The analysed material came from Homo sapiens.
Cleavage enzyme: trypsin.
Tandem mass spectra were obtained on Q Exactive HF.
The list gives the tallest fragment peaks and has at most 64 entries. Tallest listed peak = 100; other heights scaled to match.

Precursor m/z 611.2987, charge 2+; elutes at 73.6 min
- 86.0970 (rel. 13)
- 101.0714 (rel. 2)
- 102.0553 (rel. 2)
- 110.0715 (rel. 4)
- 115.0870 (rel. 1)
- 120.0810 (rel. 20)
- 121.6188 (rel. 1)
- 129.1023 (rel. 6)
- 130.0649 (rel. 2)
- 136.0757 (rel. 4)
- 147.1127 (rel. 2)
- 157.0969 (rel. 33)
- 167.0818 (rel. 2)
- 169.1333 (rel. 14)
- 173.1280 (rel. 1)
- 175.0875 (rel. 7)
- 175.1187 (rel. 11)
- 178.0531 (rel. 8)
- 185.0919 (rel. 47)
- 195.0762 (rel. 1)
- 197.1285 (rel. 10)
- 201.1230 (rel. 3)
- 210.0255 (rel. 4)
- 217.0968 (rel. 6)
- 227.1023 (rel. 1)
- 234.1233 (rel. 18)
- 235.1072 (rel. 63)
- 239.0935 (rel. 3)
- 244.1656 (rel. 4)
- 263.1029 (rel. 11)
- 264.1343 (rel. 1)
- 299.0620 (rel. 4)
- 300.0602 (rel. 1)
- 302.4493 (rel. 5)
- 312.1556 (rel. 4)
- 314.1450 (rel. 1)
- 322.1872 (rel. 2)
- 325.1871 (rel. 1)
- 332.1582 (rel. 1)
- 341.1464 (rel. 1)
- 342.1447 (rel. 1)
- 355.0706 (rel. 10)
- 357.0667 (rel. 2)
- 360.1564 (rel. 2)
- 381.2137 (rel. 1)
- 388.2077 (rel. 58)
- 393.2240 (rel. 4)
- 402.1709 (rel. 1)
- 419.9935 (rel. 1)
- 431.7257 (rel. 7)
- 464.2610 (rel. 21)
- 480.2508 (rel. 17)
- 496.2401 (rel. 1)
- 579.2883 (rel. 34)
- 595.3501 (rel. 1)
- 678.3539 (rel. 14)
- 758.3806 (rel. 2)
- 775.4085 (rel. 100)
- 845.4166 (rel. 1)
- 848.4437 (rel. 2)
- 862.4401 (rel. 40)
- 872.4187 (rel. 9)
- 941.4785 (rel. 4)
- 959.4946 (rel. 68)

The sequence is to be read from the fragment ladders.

The uncharged mass of the precursor at m/z 611.2987 (2+) is 1220.583 Da.

y series (read from the C-terminus; start 19.018, water plus a proton):
y1 175.1187: +156.1009 = R
y2 322.1872: +147.0685 = F
y3 393.2240: +71.0368 = A
y4 464.2610: +71.0370 = A
y5 579.2883: +115.0273 = D
y6 678.3539: +99.0656 = V
y7 775.4085: +97.0546 = P
y8 862.4401: +87.0316 = S
y9 959.4946: +97.0545 = P
Delta mass, final y ion to intact peptide (MH+): 262.10 = a gap consistent with D + F, or M + M

The b ladder begins at 1.007 (a proton) and is read from the N-terminus:
b2 263.1029: +262.0956 = a gap consistent with D + F, or M + M
b3 360.1564: +97.0535 = P

So far the sequence reads [gap 262.0956]PSPVDAAFR, with masses in place of the unread parts.

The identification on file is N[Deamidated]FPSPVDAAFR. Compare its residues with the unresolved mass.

262.0956 = N[Deamidated]F (calculated 262.095)
Calculated mass 1220.583 Da; observed 1220.583 Da.

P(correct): 95%
Annotation: 775.41 [y7], 959.49 [y9], 235.11 [a2], 388.21 [y7++], 185.09 [PS internal], 862.44 [y8], 579.29 [y5], 157.10 [PS-CO internal], 464.26 [y4], 120.08 [immonium F], 480.25 [y9++], 678.35 [y6], 169.13 [PV-CO internal], 263.10 [b2], 175.12 [y1], 197.13 [PV internal], 431.73 [y8++], 312.16 [PVD internal], 393.22 [y3], 941.48 [y9-H2O], 167.08 [PS-H2O internal], 322.19 [y2], 360.16 [b3], 758.38 [y7-NH3], 845.42 [y8-NH3], 496.24 [PSPVD internal], 342.14 [b3-H2O], 381.21 [PSPV internal], 332.16 [a3]